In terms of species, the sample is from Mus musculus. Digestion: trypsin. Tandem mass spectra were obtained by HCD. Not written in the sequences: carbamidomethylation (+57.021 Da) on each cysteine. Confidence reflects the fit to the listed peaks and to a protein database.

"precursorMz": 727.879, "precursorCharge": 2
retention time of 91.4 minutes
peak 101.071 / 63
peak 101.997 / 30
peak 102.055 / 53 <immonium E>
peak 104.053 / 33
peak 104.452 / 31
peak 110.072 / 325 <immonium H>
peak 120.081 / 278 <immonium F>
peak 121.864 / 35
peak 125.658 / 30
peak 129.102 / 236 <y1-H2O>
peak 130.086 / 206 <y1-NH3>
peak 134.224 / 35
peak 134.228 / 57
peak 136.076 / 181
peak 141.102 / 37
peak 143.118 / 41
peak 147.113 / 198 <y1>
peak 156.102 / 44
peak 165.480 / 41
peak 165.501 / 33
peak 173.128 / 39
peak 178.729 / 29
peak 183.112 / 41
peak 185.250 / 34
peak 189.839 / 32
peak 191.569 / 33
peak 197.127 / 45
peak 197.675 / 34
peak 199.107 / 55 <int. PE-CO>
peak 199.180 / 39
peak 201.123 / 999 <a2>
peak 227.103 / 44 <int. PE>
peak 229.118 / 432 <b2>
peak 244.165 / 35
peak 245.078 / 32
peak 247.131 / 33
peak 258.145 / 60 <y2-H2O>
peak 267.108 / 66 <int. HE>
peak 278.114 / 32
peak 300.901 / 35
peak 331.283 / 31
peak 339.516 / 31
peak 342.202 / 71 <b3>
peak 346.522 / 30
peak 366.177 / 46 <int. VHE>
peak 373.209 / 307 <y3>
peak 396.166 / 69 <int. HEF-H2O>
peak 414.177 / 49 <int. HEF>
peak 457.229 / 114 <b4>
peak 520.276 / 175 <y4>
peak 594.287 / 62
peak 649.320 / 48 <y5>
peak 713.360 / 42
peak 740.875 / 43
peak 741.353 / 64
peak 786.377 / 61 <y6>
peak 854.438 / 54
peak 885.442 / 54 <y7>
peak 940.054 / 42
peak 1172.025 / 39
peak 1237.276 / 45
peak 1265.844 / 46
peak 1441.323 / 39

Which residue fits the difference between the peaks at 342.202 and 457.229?
Here the gap is 115.027, a match for aspartate (D) with its residue mass of 115.027.

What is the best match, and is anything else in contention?
DILDLVHEFPEK
Estimated confidence: 99%

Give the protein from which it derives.
Oxidoreductase NAD-binding domain-containing protein 1 (Oxnad1, Q8VE38), residues 226 to 237.

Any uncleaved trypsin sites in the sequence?
Missed sites: 0.